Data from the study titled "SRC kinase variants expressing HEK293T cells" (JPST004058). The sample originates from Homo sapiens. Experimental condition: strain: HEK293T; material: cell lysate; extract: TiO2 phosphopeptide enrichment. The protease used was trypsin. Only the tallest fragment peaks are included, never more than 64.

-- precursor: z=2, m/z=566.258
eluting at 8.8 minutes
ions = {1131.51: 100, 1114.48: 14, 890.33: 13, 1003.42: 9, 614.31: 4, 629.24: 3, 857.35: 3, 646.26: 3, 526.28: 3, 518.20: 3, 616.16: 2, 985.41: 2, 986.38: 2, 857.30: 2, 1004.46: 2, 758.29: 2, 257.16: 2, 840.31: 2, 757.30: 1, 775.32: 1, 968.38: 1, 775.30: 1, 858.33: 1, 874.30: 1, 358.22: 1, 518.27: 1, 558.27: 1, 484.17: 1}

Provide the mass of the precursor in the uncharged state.
1130.501 Da, found by subtracting 1.00728 from the m/z and multiplying the difference by 2.

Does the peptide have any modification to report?
Reportable modification: yes; phosphorylation on Y6.

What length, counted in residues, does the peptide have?
Number of residues: 8.

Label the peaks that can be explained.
{"518.20": "y3", "646.26": "y4", "775.30": "y5", "890.33": "y6", "1003.42": "y7", "614.31": "b5", "857.35": "b6", "985.41": "b7", "257.16": "y2-H2O", "629.24": "y4-NH3", "757.30": "y5-H2O", "986.38": "y7-NH3", "840.31": "b6-NH3", "968.38": "b7-NH3", "1131.51": "precursor", "616.16": "int DEQY[+79.9663]"}

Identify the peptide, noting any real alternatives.
KLDEQY[+79.9663]QK, 0.99